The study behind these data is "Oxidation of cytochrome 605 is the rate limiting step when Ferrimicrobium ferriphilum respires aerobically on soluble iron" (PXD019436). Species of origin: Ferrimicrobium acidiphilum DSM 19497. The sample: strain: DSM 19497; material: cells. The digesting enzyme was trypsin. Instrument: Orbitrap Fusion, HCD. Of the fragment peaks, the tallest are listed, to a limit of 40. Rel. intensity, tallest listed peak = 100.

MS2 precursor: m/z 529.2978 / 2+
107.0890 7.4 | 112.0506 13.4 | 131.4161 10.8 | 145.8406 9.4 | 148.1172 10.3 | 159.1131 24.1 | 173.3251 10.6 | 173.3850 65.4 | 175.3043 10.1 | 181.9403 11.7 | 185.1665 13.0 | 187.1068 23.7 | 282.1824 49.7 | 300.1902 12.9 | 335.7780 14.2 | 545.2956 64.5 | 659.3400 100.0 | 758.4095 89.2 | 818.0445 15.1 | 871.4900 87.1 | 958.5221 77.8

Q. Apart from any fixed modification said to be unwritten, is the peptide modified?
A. No.

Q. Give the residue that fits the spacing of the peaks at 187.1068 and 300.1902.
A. Spacing 113.0834 -> leucine or isoleucine (L/I), residue mass 113.0841.

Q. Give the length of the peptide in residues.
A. Peptide length = 10 residues.

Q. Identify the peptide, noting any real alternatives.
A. VSLVNPAETK (confident)

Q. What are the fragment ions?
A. 159.1131: a2, 187.1068: b2, 282.1824: b3-H2O, 300.1902: b3, 545.2956: y5, 659.3400: y6, 758.4095: y7, 871.4900: y8, 958.5221: y9

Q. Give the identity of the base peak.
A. The ion y6 accounts for m/z 659.3400: the last 6 residues (NPAETK), charge 1+.